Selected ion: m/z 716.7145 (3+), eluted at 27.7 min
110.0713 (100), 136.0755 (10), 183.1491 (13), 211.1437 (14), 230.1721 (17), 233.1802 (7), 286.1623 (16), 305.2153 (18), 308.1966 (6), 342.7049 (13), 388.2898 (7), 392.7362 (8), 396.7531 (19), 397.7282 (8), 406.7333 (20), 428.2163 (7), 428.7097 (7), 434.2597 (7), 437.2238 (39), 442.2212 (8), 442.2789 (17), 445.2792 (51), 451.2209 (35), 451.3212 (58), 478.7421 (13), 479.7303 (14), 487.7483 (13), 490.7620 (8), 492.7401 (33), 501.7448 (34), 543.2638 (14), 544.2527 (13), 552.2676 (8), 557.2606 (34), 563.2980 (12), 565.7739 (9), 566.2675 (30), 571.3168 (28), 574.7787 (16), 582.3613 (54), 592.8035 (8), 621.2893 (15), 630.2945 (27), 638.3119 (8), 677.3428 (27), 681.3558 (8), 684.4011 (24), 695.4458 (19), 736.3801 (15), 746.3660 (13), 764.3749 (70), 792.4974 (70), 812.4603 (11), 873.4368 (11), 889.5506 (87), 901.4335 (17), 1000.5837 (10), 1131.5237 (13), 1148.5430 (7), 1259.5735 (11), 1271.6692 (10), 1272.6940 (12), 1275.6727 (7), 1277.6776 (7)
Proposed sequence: [+304.2071]-EENSHTEQPPLMK[+304.2071] - 99%
Mods: a TMTpro tag on the N-terminus and a TMTpro tag on K13
Formula: C80[13C]14H152N20[15N]4O30S
Monoisotopic mass: 2147.1178 Da
Precursor error: +1.8 ppm
Bonds covered: 12 of 12
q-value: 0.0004
Protein match: Histone-lysine N-methyltransferase 2A (KMT2A, Q03164)
Organism: Homo sapiens
Measured neutral mass: 2147.122 Da
Fragment ions:
immonium H	110.07
int(PL-CO)	183.15
int(PL)	211.14
cleaved tag	305.22
int(PPL)	308.20
y4^2	396.75
b1	434.26
y5^2	445.28
b5^2	451.22
y1	451.32
b6-H2O^2	492.74
b6^2	501.74
b7-H2O^2	557.26
b2	563.30
b7^2	566.27
y2	582.36
b8-H2O^2	621.29
b8^2	630.29
b3	677.34
y3	695.45
a4	736.38
b4-H2O	746.37
b4	764.37
y4	792.50
a5	873.44
y5	889.55
b5	901.43
y6-NH3	1000.58
b7	1131.52
b8	1259.57

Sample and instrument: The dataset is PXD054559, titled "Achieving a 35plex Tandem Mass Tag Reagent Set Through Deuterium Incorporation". Organism: Homo sapiens. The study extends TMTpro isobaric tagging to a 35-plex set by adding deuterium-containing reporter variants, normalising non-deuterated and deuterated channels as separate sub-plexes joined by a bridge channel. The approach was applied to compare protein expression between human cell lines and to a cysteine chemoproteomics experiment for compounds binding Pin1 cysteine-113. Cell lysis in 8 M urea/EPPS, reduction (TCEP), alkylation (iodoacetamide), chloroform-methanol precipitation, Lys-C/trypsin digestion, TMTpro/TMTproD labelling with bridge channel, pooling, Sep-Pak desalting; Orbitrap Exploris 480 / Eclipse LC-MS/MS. Conditions of this sample: material: cells. The digesting enzyme was trypsin. Fragmentation was done with HCD.